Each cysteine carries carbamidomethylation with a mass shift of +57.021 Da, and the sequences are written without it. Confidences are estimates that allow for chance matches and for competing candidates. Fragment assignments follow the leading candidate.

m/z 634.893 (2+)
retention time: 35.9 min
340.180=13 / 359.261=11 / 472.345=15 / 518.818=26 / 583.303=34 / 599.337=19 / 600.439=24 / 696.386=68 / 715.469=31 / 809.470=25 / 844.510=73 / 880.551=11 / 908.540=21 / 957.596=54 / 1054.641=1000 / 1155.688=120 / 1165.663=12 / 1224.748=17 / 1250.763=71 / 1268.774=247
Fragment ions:
m/z 359.261: y3+
m/z 472.345: y4+
m/z 518.818: y9-H2O++
m/z 583.303: int PLEDK
m/z 600.439: y5+
m/z 696.386: int PLEDKI
m/z 715.469: y6+
m/z 844.510: y7+
m/z 957.596: y8+
m/z 1054.641: y9+
m/z 1155.688: y10+
m/z 1268.774: precursor+
Match: LTPLEDKIIVK [0.99]
Modifications: none
Formula: C59H105N13O17
Calculated monoisotopic mass: 1267.7751 Da
Cleavages seen: 8 of 10
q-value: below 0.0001
Observed mass: 1267.771 Da

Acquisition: The protease used was trypsin.